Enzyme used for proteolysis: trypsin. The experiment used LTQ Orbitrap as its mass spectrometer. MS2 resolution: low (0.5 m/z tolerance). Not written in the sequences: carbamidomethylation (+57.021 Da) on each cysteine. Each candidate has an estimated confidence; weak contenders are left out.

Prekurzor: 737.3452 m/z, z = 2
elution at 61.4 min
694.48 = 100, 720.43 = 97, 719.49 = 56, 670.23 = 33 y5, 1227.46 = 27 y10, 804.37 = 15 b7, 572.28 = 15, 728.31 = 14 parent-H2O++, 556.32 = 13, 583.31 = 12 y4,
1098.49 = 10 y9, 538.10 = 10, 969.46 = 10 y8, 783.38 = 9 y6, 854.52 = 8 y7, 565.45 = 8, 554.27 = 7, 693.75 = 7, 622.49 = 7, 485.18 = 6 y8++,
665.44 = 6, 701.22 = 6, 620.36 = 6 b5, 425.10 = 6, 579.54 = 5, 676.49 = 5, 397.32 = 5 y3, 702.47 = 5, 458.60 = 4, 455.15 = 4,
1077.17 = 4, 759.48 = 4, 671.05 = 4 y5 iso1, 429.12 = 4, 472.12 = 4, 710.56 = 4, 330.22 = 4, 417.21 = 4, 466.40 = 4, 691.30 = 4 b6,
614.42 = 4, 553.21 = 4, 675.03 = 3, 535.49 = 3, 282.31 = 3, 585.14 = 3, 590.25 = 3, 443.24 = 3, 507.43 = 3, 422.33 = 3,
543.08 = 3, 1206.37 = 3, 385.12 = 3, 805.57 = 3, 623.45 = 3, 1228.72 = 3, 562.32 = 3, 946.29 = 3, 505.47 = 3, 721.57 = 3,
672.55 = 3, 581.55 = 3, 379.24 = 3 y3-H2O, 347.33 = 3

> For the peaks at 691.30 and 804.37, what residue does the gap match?
Subtraction gives 113.07, which matches the residue mass of leucine or isoleucine (L/I) (113.08).

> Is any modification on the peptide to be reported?
Yes (a heavy SILAC label on K12).

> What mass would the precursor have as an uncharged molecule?
Taking the proton mass 1.00728 off the m/z and then multiplying by 2 gives 1472.676 Da.

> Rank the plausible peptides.
VFEEDALSWEDK[Label:13C(6)] (99%)

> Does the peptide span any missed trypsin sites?
It has none.